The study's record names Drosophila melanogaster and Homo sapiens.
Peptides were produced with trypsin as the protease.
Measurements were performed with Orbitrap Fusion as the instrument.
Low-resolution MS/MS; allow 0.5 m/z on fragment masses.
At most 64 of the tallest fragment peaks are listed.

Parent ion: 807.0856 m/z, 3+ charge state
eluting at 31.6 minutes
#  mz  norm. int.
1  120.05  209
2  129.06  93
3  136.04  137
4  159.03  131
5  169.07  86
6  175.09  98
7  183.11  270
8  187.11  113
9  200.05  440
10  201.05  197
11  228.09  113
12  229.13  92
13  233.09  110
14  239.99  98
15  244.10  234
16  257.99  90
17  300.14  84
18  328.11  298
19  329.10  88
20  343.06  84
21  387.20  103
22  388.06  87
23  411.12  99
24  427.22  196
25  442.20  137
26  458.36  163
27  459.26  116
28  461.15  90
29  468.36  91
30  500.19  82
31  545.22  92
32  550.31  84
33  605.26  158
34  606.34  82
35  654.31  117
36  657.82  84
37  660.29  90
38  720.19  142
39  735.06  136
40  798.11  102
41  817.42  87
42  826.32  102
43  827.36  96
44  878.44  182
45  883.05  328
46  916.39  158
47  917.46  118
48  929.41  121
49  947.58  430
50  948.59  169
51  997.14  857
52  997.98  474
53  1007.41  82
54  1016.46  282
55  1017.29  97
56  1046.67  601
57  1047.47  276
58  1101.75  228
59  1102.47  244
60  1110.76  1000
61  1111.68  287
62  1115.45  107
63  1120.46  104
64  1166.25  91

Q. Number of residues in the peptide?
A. Residue count: 20.

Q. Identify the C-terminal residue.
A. Residue: arginine (R).

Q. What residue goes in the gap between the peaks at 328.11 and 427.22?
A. Gap of 99.11 observed, consistent with residue mass 99.07 for valine (V).

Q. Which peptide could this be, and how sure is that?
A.
1. AQQVVELRPYDIESWSVMIR (0.99)

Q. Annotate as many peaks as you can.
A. {"136.04": "imm. Y", "159.03": "imm. W", "175.09": "y1+", "200.05": "b2+", "300.14": "a3+", "328.11": "b3+", "427.22": "b4+", "605.26": "y5+", "606.34": "y5+ 13C", "826.32": "y13++", "878.44": "y7+", "883.05": "y14++", "947.58": "y15++", "997.14": "y16++", "1007.41": "y8+", "1046.67": "y17++", "1110.76": "y18++", "1120.46": "y9+"}

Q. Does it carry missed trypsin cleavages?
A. It has none.

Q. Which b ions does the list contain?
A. b2, b3 and b4.

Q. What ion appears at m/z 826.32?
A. The ion y13++ accounts for m/z 826.32: the last 13 residues (RPYDIESWSVMIR), charge 2+.